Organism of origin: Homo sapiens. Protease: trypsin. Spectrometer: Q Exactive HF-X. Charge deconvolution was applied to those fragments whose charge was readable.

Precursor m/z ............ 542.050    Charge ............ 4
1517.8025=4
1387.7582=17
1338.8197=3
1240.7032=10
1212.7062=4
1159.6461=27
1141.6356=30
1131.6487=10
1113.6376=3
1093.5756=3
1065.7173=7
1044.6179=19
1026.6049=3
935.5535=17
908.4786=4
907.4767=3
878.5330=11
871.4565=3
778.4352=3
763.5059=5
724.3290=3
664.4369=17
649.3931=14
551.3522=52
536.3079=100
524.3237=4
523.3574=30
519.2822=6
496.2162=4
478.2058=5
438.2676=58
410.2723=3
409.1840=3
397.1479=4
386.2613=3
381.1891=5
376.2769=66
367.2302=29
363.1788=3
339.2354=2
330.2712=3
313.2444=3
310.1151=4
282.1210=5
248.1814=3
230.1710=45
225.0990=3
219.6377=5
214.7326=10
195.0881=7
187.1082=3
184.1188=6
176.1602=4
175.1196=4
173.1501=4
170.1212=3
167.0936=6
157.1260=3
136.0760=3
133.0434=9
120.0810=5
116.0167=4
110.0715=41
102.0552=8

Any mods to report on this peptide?
Yep: a TMT 6/10/11-plex tag on the N-terminus, carbamidomethylation on C14 and a TMT 6/10/11-plex tag on K15.

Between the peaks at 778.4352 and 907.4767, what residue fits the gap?
Gap 129.0415: glutamate (E), residue mass 129.0426.

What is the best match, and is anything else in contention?
[+229.1629]-HAIIVDGHSVEELC[+57.0215]K[+229.1629] (confidence 99%)

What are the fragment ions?
y1 = 376.2769, y2 = 536.3079, y3 = 649.3931, y4 = 778.4352, y5 = 907.4767, y7 = 1093.5756, b1 = 367.2302, b1(2+) = 184.1188, b2 = 438.2676, b2(2+) = 219.6377, b3 = 551.3522, b4 = 664.4369, b5 = 763.5059, b6 = 878.5330, b7 = 935.5535, b9 = 1159.6461, b11 = 1387.7582, y2-NH3 = 519.2822, b9-H2O = 1141.6356, b10-H2O = 1240.7032, a1 = 339.2354, a2 = 410.2723, a3 = 523.3574, a9 = 1131.6487, int(GH-CO) = 167.0936, int(SV) = 187.1082, int(GH) = 195.0881, int(HS) = 225.0990, int(GHS) = 282.1210, int(DGH) = 310.1151, int(GHSV) = 381.1891, int(DGHS) = 397.1479, int(VDGH) = 409.1840, Imm-E = 102.0552, Imm-H = 110.0715, Imm-C(cam) = 133.0434, cleaved tag = 230.1710, y5 iso1 = 908.4786

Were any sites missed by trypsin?
Zero missed sites.